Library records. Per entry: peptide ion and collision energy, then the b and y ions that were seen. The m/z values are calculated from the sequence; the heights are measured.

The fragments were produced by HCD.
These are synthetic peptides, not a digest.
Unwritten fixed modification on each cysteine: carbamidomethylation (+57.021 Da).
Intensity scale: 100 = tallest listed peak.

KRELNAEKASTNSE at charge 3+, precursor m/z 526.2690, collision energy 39
* 148.060 -> 100 "y1",
* 207.627 -> 2 "b3 2+",
* 235.092 -> 79 "y2",
* 264.169 -> 2 "b4 2+",
* 285.203 -> 6 "b2",
* 321.190 -> 3 "b5 2+",
* 356.709 -> 8 "b6 2+",
* 414.246 -> 9 "b3",
* 421.230 -> 21 "b7 2+",
* 485.277 -> 17 "b8 2+",
* 520.796 -> 47 "b9 2+",
* 527.330 -> 20 "b4",
* 564.312 -> 20 "b10 2+",
* 614.836 -> 14 "b11 2+",
* 641.373 -> 24 "b5",
* 671.857 -> 16 "b12 2+",
* 712.410 -> 22 "b6",
* 715.373 -> 5 "b13 2+",
* 736.347 -> 3 "y7",
* 841.453 -> 71 "b7",
* 865.390 -> 2 "y8",
* 969.548 -> 12 "b8",
* 1040.585 -> 4 "b9",
* 1127.617 -> 2 "b10"

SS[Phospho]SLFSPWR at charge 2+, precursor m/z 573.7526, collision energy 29
* 175.119 -> 5 "y1",
* 255.038 -> 4 "b2",
* 342.070 -> 1 "b3",
* 346.679 -> 2 "y5 2+",
* 361.198 -> 2 "y2",
* 455.154 -> 3 "b4",
* 458.251 -> 41 "y3",
* 545.283 -> 72 "y4",
* 692.352 -> 100 "y5",
* 805.436 -> 22 "y6",
* 892.468 -> 9 "y7"

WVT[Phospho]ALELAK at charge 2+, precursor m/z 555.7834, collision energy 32
* 147.113 -> 73 "y1",
* 218.150 -> 39 "y2",
* 286.155 -> 45 "b2",
* 331.234 -> 40 "y3",
* 460.277 -> 32 "y4",
* 573.361 -> 67 "y5",
* 644.398 -> 100 "y6",
* 825.412 -> 41 "y7",
* 924.480 -> 22 "y8"

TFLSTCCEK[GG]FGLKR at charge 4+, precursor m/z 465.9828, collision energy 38
* 175.119 -> 76 "y1",
* 237.163 -> 4 "y4 2+",
* 249.123 -> 53 "b2",
* 303.214 -> 26 "y2",
* 310.698 -> 6 "y5 2+",
* 362.207 -> 15 "b3",
* 416.298 -> 13 "y3",
* 431.767 -> 13 "y6 2+",
* 449.239 -> 9 "b4",
* 473.319 -> 80 "y4",
* 496.288 -> 5 "y7 2+",
* 576.303 -> 25 "y8 2+",
* 620.388 -> 100 "y5",
* 656.318 -> 30 "y9 2+",
* 706.842 -> 14 "y10 2+",
* 750.358 -> 17 "y11 2+",
* 862.526 -> 35 "y6",
* 991.568 -> 22 "y7",
* 1151.599 -> 24 "y8",
* 1311.630 -> 5 "y9"

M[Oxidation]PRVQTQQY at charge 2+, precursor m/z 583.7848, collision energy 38
* 182.081 -> 59 "y1",
* 245.095 -> 2 "b2",
* 250.636 -> 1 "b4 2+",
* 310.140 -> 12 "y2",
* 314.665 -> 27 "b5 2+",
* 365.189 -> 18 "b6 2+",
* 401.197 -> 19 "b3",
* 429.219 -> 5 "b7 2+",
* 461.741 -> 3 "y7 2+",
* 500.265 -> 25 "b4",
* 628.324 -> 100 "b5",
* 729.371 -> 57 "b6",
* 857.430 -> 61 "b7",
* 922.474 -> 4 "y7",
* 985.488 -> 9 "b8",
* 1019.527 -> 2 "y8"

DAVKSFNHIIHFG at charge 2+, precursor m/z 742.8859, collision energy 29
* 187.071 -> 45 "b2",
* 223.108 -> 13 "y2",
* 286.140 -> 26 "b3",
* 360.167 -> 100 "y3",
* 414.235 -> 6 "b4",
* 450.222 -> 18 "b8 2+",
* 473.251 -> 27 "y4",
* 492.756 -> 7 "y8 2+",
* 501.267 -> 15 "b5",
* 506.764 -> 14 "b9 2+",
* 536.272 -> 7 "y9 2+",
* 563.306 -> 7 "b10 2+",
* 586.335 -> 15 "y5",
* 600.320 -> 40 "y10 2+",
* 631.836 -> 71 "b11 2+",
* 649.854 -> 17 "y11 2+",
* 685.372 -> 22 "y12 2+",
* 705.370 -> 42 "b12 2+",
* 723.394 -> 8 "y6",
* 837.437 -> 11 "y7",
* 899.437 -> 23 "b8",
* 1012.521 -> 25 "b9",
* 1071.537 -> 40 "y9",
* 1125.605 -> 50 "b10",
* 1199.632 -> 19 "y10"

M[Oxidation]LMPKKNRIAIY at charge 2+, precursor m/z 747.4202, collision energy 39
* 182.081 -> 10 "y1",
* 261.127 -> 52 "b2",
* 392.167 -> 22 "b3",
* 503.314 -> 5 "y8 2+",
* 551.840 -> 14 "y9 2+",
* 617.360 -> 5 "y10 2+",
* 635.388 -> 7 "y5",
* 749.430 -> 16 "y6",
* 877.525 -> 35 "y7",
* 1005.620 -> 16 "y8",
* 1102.673 -> 100 "y9",
* 1199.675 -> 3 "b10",
* 1233.714 -> 16 "y10"

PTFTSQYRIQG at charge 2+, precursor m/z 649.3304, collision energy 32
* 199.108 -> 34 "b2",
* 204.098 -> 3 "y2",
* 317.182 -> 2 "y3",
* 346.176 -> 5 "b3",
* 447.224 -> 5 "b4",
* 473.283 -> 7 "y4",
* 491.243 -> 5 "b8 2+",
* 547.785 -> 2 "b9 2+",
* 611.814 -> 4 "b10 2+",
* 636.346 -> 19 "y5",
* 662.314 -> 1 "b6",
* 764.405 -> 21 "y6",
* 851.437 -> 58 "y7",
* 952.485 -> 77 "y8",
* 981.479 -> 6 "b8",
* 1094.563 -> 4 "b9",
* 1099.553 -> 100 "y9",
* 1200.601 -> 63 "y10"

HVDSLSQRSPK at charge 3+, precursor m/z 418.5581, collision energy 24
* 147.113 -> 11 "y1",
* 237.135 -> 38 "b2",
* 244.166 -> 8 "y2",
* 276.642 -> 3 "b5 2+",
* 320.158 -> 5 "b6 2+",
* 331.198 -> 8 "y3",
* 351.698 -> 14 "y6 2+",
* 352.162 -> 11 "b3",
* 439.194 -> 38 "b4",
* 451.756 -> 41 "y8 2+",
* 462.238 -> 14 "b8 2+",
* 487.299 -> 5 "y4",
* 505.754 -> 49 "b9 2+",
* 509.270 -> 100 "y9 2+",
* 552.278 -> 14 "b5",
* 554.281 -> 8 "b10 2+",
* 558.804 -> 84 "y10 2+",
* 615.357 -> 11 "y5",
* 639.310 -> 3 "b6",
* 702.389 -> 24 "y6",
* 1010.501 -> 3 "b9"

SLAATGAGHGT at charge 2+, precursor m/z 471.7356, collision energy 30
* 120.066 -> 44 "y1",
* 201.123 -> 100 "b2",
* 272.160 -> 58 "b3",
* 300.640 -> 7 "y7 2+",
* 314.146 -> 16 "y3",
* 343.198 -> 13 "b4",
* 371.167 -> 17 "y4",
* 442.204 -> 11 "y5",
* 499.226 -> 47 "y6",
* 600.274 -> 53 "y7",
* 671.311 -> 50 "y8",
* 742.348 -> 92 "y9"

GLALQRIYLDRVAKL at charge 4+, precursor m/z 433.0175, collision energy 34
* 132.102 -> 65 "y1",
* 171.113 -> 69 "b2",
* 242.150 -> 15 "b3",
* 260.197 -> 14 "y2",
* 293.705 -> 8 "y5 2+",
* 331.234 -> 4 "y3",
* 351.219 -> 1 "y6 2+",
* 407.761 -> 1 "y7 2+",
* 430.302 -> 3 "y4",
* 458.945 -> 12 "y11 3+",
* 483.293 -> 1 "b5",
* 489.293 -> 3 "y8 2+",
* 490.624 -> 3 "b13 3+",
* 496.640 -> 20 "y12 3+",
* 520.319 -> 46 "y13 3+",
* 533.323 -> 5 "b14 3+",
* 586.404 -> 11 "y5",
* 623.885 -> 26 "y10 2+",
* 650.380 -> 32 "b11 2+",
* 687.914 -> 100 "y11 2+",
* 701.430 -> 22 "y6",
* 744.456 -> 30 "y12 2+",
* 779.975 -> 3 "y13 2+",
* 814.515 -> 19 "y7",
* 977.578 -> 11 "y8",
* 1090.662 -> 4 "y9"

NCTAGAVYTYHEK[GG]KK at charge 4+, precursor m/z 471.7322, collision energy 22
* 275.081 -> 4 "b2",
* 392.227 -> 1 "y5 2+",
* 404.212 -> 16 "y8 3+",
* 437.235 -> 8 "y9 3+",
* 460.914 -> 2 "y10 3+",
* 473.759 -> 6 "y6 2+",
* 479.921 -> 1 "y11 3+",
* 503.600 -> 2 "y12 3+",
* 504.187 -> 8 "b5",
* 524.283 -> 25 "y7 2+",
* 537.283 -> 3 "y13 3+",
* 575.224 -> 27 "b6",
* 590.626 -> 3 "y14 3+",
* 605.814 -> 100 "y8 2+",
* 655.349 -> 19 "y9 2+",
* 674.293 -> 7 "b7",
* 690.867 -> 2 "y10 2+",
* 719.378 -> 7 "y11 2+",
* 754.896 -> 1 "y12 2+"

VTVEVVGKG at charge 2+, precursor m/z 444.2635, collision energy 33
* 201.123 -> 100 "b2",
* 204.134 -> 30 "y2",
* 230.150 -> 2 "y5 2+",
* 261.156 -> 86 "y3",
* 300.192 -> 4 "b3",
* 344.205 -> 2 "y7 2+",
* 360.224 -> 66 "y4",
* 429.234 -> 33 "b4",
* 459.293 -> 50 "y5",
* 528.303 -> 6 "b5",
* 588.335 -> 62 "y6",
* 627.371 -> 2 "b6",
* 687.404 -> 55 "y7",
* 788.451 -> 37 "y8"

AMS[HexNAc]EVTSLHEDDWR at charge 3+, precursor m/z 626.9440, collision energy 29
* 175.119 -> 4 "y1",
* 203.085 -> 26 "b2",
* 361.198 -> 78 "y2",
* 429.180 -> 3 "y6 2+",
* 476.225 -> 6 "y3",
* 529.239 -> 4 "y8 2+",
* 579.762 -> 17 "y9 2+",
* 580.269 -> 9 "b9 2+",
* 591.252 -> 5 "y4",
* 629.297 -> 20 "y10 2+",
* 693.818 -> 13 "y11 2+",
* 720.295 -> 12 "y5",
* 721.307 -> 3 "b5",
* 838.874 -> 100 "y12 2+",
* 857.354 -> 29 "y6",
* 970.438 -> 8 "y7",
* 1057.470 -> 15 "y8",
* 1158.517 -> 26 "y9",
* 1159.530 -> 15 "b9",
* 1257.586 -> 8 "y10",
* 1386.628 -> 4 "y11"